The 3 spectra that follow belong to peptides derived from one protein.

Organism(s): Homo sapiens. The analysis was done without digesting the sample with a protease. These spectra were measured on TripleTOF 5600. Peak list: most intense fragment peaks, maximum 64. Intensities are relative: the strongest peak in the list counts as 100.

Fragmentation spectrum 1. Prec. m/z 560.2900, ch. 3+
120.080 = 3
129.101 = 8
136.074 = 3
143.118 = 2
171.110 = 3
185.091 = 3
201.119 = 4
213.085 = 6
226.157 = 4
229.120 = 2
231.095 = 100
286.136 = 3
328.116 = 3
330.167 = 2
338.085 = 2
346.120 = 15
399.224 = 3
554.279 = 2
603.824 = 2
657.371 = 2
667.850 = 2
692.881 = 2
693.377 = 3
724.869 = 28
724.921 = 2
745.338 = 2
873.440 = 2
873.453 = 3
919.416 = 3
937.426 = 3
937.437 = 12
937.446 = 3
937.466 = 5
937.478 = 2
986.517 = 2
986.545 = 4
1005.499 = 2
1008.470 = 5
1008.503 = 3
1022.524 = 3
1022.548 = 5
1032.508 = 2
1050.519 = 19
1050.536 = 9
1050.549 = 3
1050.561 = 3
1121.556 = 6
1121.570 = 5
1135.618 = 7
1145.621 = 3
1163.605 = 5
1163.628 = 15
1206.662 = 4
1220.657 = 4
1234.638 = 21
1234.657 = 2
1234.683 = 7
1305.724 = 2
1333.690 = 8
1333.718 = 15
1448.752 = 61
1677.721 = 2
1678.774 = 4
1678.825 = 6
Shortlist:
#1 KPKM[Oxidation]GYTDILAVDPD, probability 0.99
Fragment assignments:
120.080 = 3 ?
129.101 = 8 ?
136.074 = 3 imm(Y)
143.118 = 2 internal AV-CO
171.110 = 3 internal AV
185.091 = 3 ?
201.119 = 4 ?
213.085 = 6 y2-H2O
226.157 = 4 b2
229.120 = 2 internal DI
231.095 = 100 y2
286.136 = 3 internal AVD
328.116 = 3 y3-H2O
330.167 = 2 internal TDI
338.085 = 2 ?
346.120 = 15 y3
399.224 = 3 internal LAVD
554.279 = 2 p-H2O(3+)
603.824 = 2 ?
657.371 = 2 b6-CH4SO
667.850 = 2 ?
692.881 = 2 ?
693.377 = 3 ?
724.869 = 28 b13(2+)
724.921 = 2 ?
745.338 = 2 ?
873.440 = 2 ?
873.453 = 3 b8-CH4SO
919.416 = 3 b8-H2O
937.426 = 3 ?
937.437 = 12 ?
937.446 = 3 b8
937.466 = 5 ?
937.478 = 2 ?
986.517 = 2 ?
986.545 = 4 b9-CH4SO
1005.499 = 2 ?
1008.470 = 5 ?
1008.503 = 3 ?
1022.524 = 3 a9
1022.548 = 5 ?
1032.508 = 2 b9-H2O
1050.519 = 19 ?
1050.536 = 9 b9
1050.549 = 3 ?
1050.561 = 3 ?
1121.556 = 6 y10
1121.570 = 5 ?
1135.618 = 7 a10
1145.621 = 3 b10-H2O
1163.605 = 5 b10
1163.628 = 15 ?
1206.662 = 4 a11
1220.657 = 4 ?
1234.638 = 21 ?
1234.657 = 2 b11
1234.683 = 7 ?
1305.724 = 2 a12
1333.690 = 8 ?
1333.718 = 15 b12
1448.752 = 61 b13
1677.721 = 2 ?
1678.774 = 4 ?
1678.825 = 6 p

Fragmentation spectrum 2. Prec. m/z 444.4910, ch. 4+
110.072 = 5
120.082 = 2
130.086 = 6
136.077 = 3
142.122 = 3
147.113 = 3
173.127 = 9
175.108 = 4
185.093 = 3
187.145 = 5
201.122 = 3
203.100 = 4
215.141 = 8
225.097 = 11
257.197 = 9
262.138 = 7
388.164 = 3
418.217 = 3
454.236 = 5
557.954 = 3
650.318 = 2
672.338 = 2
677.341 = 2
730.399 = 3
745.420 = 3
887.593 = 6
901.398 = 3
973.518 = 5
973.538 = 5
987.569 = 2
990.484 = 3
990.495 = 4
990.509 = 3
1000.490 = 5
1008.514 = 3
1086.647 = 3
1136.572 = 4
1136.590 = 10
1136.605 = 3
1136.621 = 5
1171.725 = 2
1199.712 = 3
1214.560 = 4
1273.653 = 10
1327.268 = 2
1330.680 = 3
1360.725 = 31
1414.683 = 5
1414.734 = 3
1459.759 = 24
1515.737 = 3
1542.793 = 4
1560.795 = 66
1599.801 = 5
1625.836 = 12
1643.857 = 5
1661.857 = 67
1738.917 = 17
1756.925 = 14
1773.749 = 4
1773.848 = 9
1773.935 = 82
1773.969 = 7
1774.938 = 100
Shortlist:
#1 ITTVSHYLDREVVDK, probability 0.99
Fragment assignments:
110.072 = 5 imm(H)
120.082 = 2 ?
130.086 = 6 y1-NH3
136.077 = 3 imm(Y)
142.122 = 3 ?
147.113 = 3 y1
173.127 = 9 internal TV-CO
175.108 = 4 internal TT-CO
185.093 = 3 internal TT-H2O
187.145 = 5 a2
201.122 = 3 internal TV
203.100 = 4 internal TT
215.141 = 8 b2
225.097 = 11 internal SH
257.197 = 9 ?
262.138 = 7 y2
388.164 = 3 internal SHY
418.217 = 3 ?
454.236 = 5 y11(3+)
557.954 = 3 ?
650.318 = 2 ?
672.338 = 2 y11-NH3(2+)
677.341 = 2 ?
730.399 = 3 y12(2+)
745.420 = 3 y6
887.593 = 6 ?
901.398 = 3 ?
973.518 = 5 ?
973.538 = 5 y8
987.569 = 2 ?
990.484 = 3 ?
990.495 = 4 ?
990.509 = 3 ?
1000.490 = 5 ?
1008.514 = 3 ?
1086.647 = 3 ?
1136.572 = 4 ?
1136.590 = 10 y9
1136.605 = 3 ?
1136.621 = 5 ?
1171.725 = 2 ?
1199.712 = 3 ?
1214.560 = 4 ?
1273.653 = 10 y10
1327.268 = 2 ?
1330.680 = 3 ?
1360.725 = 31 ?
1414.683 = 5 ?
1414.734 = 3 b12
1459.759 = 24 y12
1515.737 = 3 ?
1542.793 = 4 y13-H2O
1560.795 = 66 y13
1599.801 = 5 ?
1625.836 = 12 ?
1643.857 = 5 y14-H2O
1661.857 = 67 y14
1738.917 = 17 ?
1756.925 = 14 ?
1773.749 = 4 ?
1773.848 = 9 ?
1773.935 = 82 ?
1773.969 = 7 ?
1774.938 = 100 p

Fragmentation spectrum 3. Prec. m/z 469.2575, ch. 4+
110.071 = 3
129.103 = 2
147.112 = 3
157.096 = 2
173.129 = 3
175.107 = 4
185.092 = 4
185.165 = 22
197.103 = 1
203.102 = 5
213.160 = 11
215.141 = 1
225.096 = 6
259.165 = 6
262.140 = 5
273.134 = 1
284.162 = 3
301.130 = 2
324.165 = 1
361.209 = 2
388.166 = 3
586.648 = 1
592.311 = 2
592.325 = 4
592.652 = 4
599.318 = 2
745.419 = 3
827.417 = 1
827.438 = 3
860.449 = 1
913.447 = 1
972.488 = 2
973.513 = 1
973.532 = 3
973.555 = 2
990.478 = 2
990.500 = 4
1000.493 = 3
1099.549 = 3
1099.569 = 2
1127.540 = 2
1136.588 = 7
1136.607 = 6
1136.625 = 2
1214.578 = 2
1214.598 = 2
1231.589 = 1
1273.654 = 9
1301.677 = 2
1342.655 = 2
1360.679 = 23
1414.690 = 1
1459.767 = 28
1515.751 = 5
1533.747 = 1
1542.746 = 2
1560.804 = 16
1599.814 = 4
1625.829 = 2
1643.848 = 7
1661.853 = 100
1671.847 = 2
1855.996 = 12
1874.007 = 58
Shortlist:
#1 VITTVSHYLDREVVDK, probability 0.99
Fragment assignments:
110.071 = 3 imm(H)
129.103 = 2 y1-H2O
147.112 = 3 y1
157.096 = 2 ?
173.129 = 3 ?
175.107 = 4 internal TT-CO
185.092 = 4 internal TT-H2O
185.165 = 22 a2
197.103 = 1 internal SH-CO
203.102 = 5 internal TT
213.160 = 11 b2
215.141 = 1 internal IT
225.096 = 6 internal SH
259.165 = 6 ?
262.140 = 5 y2
273.134 = 1 internal HY-CO
284.162 = 3 ?
301.130 = 2 internal HY
324.165 = 1 internal VSH
361.209 = 2 y3
388.166 = 3 internal SHY
586.648 = 1 ?
592.311 = 2 y15(3+)
592.325 = 4 ?
592.652 = 4 y15(3+) isotope
599.318 = 2 ?
745.419 = 3 y6
827.417 = 1 ?
827.438 = 3 ?
860.449 = 1 y7
913.447 = 1 ?
972.488 = 2 ?
973.513 = 1 ?
973.532 = 3 y8
973.555 = 2 ?
990.478 = 2 ?
990.500 = 4 ?
1000.493 = 3 ?
1099.549 = 3 ?
1099.569 = 2 ?
1127.540 = 2 ?
1136.588 = 7 y9
1136.607 = 6 ?
1136.625 = 2 ?
1214.578 = 2 ?
1214.598 = 2 ?
1231.589 = 1 ?
1273.654 = 9 y10
1301.677 = 2 ?
1342.655 = 2 ?
1360.679 = 23 y11
1414.690 = 1 ?
1459.767 = 28 y12
1515.751 = 5 ?
1533.747 = 1 ?
1542.746 = 2 ?
1560.804 = 16 y13
1599.814 = 4 ?
1625.829 = 2 ?
1643.848 = 7 y14-H2O
1661.853 = 100 y14
1671.847 = 2 ?
1855.996 = 12 ?
1874.007 = 58 p

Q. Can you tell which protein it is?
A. Desmocollin-3 (DSC3, Q14574).

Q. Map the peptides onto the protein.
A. VITTVSHYLDREVVDK (303-318), ITTVSHYLDREVVDK (304-318), KPKMGYTDILAVDPD (586-600).

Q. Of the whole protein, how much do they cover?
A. Out of 896 residues, 31; that is 3%.